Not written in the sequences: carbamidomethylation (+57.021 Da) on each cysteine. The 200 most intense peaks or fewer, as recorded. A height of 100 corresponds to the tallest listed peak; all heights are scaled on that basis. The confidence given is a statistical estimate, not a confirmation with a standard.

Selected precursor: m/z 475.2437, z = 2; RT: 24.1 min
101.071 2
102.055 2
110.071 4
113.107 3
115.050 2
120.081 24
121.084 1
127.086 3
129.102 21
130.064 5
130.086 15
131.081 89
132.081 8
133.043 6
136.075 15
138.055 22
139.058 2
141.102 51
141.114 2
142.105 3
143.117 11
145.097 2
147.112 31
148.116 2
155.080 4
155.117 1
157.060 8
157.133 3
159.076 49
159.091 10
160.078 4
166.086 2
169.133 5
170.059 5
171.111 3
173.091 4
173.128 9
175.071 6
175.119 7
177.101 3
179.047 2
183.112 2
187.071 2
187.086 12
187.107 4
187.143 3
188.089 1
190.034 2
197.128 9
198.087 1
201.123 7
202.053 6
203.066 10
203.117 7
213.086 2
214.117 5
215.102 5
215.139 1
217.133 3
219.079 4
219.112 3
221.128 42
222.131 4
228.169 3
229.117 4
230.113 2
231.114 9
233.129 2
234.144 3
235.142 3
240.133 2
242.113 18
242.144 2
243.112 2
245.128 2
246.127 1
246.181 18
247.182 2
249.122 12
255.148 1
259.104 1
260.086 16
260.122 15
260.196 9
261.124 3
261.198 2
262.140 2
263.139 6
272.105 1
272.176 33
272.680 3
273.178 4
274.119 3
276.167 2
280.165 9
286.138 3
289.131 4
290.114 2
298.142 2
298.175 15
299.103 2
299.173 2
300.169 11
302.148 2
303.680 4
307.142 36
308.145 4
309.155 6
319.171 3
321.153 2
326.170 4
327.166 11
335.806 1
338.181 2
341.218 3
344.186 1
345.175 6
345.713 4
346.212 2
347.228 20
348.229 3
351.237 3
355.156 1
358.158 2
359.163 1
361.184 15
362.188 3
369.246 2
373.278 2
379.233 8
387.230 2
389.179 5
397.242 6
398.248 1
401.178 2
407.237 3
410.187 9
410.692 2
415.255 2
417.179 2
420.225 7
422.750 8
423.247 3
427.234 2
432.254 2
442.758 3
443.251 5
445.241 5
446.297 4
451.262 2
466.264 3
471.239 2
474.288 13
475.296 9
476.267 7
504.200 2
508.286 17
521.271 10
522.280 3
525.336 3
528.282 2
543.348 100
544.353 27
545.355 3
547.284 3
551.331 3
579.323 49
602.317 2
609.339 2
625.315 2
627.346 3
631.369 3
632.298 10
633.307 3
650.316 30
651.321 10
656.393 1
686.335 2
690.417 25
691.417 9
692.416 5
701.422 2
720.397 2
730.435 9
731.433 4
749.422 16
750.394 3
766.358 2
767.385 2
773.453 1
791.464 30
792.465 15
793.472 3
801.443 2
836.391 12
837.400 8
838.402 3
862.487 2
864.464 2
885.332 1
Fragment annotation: 147.11 [y1 +K], 307.14 [y2 +C], 420.23 [y3 +I], 521.27 [y4 +T], 650.32 [y5 +E], 836.39 [y6 +W], 300.17 [b2 +LW], 129.10 [y1-H2O], 130.09 [y1-NH3], 289.13 [y2-H2O], 290.11 [y2-NH3], 632.30 [y5-H2O], 410.19 [y6-NH3++], 272.18 [a2], 102.06 [immonium E], 133.04 [immonium C(cam)], 159.09 [immonium W], 148.12 [y1 13C], 273.18 [a2 13C], 308.15 [y2 13C], 410.69 [y6-NH3++ 13C], 522.28 [y4 13C], 633.31 [y5-H2O 13C], 651.32 [y5 13C], 837.40 [y6 13C], 838.40 [y6 13C2]
Proposed sequence: LWETICK
Assignment confidence: secure
Modifications: only the fixed ones
Molecular formula: C43H68N10O12S
Monoisotopic mass: 948.4739 Da
Intensity explained: 19%
Bonds covered: 6 of 6
Protein match: Gamma-glutamyl peptidase 1 (GGP1, Q9M0A7)
Residues: 234-240
Species: Arabidopsis thaliana
Neutral mass: 948.473 Da

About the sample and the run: Sample: Arabidopsis thaliana. Sample details: material: anthers; time: flower stage 12-15; genotype: wild type; extract: anti-FLAG immunoprecipitation. Digestion of the proteins employed trypsin. Mass spectrometer LTQ, fragmentation HCD.